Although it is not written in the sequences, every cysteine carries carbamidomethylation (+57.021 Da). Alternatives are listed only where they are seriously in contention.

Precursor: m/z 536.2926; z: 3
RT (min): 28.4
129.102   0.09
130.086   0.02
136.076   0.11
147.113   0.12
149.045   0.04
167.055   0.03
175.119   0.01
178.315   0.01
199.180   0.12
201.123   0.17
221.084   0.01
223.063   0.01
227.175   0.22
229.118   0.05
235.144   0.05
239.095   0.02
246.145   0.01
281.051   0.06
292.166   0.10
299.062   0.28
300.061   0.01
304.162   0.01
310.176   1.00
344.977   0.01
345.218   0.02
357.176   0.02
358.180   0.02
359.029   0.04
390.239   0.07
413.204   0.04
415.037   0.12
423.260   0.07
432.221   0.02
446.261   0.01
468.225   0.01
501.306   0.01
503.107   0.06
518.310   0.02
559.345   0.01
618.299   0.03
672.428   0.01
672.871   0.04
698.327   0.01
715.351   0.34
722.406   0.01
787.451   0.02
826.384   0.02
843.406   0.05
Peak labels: y1 = 147.11 | y4 = 446.26 | y5 = 559.35 | y6 = 672.43 | y7 = 787.45 | y12++ = 672.87 | y13++ = 722.41 | b8++ = 468.23 | y1-H2O = 129.10 | y1-NH3 = 130.09 | a2 = 235.14 | immonium Y = 136.08
Likeliest peptide: YVKDADKDIIEAVK
Assignment confidence: 90%
PTMs: none | Monoisotopic mass: 1605.8614 Da | Precursor mass error: -3.4 ppm | Observed mass: 1605.856 Da | Stretches of unproven order: K3-K7, E11-V13

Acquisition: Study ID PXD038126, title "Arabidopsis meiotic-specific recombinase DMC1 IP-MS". Organism of origin: Arabidopsis thaliana. Anti-FLAG immunoprecipitation; reduction with DTT, acrylamide alkylation, FASP trypsin digestion; nanoLC (EASY-nLC 1200, C18) coupled to Orbitrap Fusion Lumos, HCD data-dependent MS/MS; Proteome Discoverer/Mascot search with lysine ubiquitination. Enzyme: trypsin. The fragmentation method was HCD, and the measurements were made on Orbitrap Fusion Lumos.